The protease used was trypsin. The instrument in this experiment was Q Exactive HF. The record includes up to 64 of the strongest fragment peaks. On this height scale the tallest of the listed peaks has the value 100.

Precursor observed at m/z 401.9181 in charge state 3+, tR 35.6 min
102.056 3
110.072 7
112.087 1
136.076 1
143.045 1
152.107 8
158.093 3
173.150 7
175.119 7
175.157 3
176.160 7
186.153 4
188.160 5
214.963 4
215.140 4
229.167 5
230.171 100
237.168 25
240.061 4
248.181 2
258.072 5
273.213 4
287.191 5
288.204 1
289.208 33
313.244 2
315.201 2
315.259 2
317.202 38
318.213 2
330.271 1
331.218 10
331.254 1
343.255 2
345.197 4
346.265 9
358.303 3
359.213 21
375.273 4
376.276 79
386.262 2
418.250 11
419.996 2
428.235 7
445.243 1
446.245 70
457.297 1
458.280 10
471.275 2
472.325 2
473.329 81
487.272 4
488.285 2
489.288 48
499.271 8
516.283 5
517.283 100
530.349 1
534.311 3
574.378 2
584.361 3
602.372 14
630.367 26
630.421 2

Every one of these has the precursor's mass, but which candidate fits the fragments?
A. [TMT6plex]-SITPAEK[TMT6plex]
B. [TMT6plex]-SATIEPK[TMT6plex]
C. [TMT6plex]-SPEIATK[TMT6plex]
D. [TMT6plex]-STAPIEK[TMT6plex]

Option: B; peptide: [TMT6plex]-SATIEPK[TMT6plex].

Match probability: 90%
Peak annotations: 376.276 [y1] | 473.329 [y2] | 237.168 [y2++] | 317.202 [b1] | 489.288 [b3] | 602.372 [b4] | 471.275 [b3-H2O] | 584.361 [b4-H2O] | 289.208 [a1] | 574.378 [a4] | 102.056 [imm(E)] | 230.171 [cleaved tag]